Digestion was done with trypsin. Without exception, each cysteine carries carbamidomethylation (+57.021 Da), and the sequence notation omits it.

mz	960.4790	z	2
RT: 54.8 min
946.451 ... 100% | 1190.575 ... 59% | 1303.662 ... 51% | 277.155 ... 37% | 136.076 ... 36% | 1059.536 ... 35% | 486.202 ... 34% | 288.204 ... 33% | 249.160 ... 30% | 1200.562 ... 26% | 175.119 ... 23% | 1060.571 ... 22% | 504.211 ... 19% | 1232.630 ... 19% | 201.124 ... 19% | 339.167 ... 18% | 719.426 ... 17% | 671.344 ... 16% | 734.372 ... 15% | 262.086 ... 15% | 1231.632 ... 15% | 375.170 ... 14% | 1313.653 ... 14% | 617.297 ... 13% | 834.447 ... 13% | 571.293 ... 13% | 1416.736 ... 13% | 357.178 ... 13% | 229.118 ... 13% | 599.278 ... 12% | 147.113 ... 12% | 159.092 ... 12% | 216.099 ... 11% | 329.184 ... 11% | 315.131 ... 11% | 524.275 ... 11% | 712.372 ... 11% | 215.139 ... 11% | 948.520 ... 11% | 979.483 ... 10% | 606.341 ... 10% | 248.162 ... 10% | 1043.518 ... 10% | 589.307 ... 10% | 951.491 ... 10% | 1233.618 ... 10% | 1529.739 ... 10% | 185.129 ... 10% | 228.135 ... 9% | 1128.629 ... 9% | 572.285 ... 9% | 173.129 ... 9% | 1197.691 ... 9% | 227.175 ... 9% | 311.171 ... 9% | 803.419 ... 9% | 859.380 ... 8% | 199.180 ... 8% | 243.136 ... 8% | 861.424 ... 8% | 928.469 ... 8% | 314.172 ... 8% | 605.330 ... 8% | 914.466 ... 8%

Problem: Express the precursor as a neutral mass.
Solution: 1918.943 Da [(m/z − 1.00728) × 2].

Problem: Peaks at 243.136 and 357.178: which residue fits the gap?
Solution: The match is asparagine (N): gap 114.042, residue mass 114.043.

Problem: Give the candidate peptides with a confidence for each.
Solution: ELNM(ox)IIMLPDETTDLR
Posterior probability: 99%

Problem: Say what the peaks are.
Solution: 175.119 is y1 | 199.180 is internal II-CO | 201.124 is internal DL-CO | 215.139 is a2 | 227.175 is internal II | 228.135 is internal LN | 229.118 is internal DL | 243.136 is b2 | 262.086 is internal NM(ox) | 288.204 is y2 | 329.184 is a3 | 339.167 is b3-H2O | 357.178 is b3 | 375.170 is internal LNM(ox) | 486.202 is b4-H2O | 504.211 is b4 | 589.307 is a5 | 605.330 is y5 | 617.297 is b5 | 712.372 is b6-H2O | 734.372 is y6 | 861.424 is b7 | 946.451 is y8 | 1059.536 is y9 | 1190.575 is y10 | 1303.662 is y11 | 1416.736 is y12
Likely interfering peptide: IAEYMNHLIDIGVAGFR (2+), giving 185.129 is b2 | 314.172 is b3 | 606.341 is y6 | 719.426 is y7 | 834.447 is y8 | 859.380 is b7 | 1313.653 is b11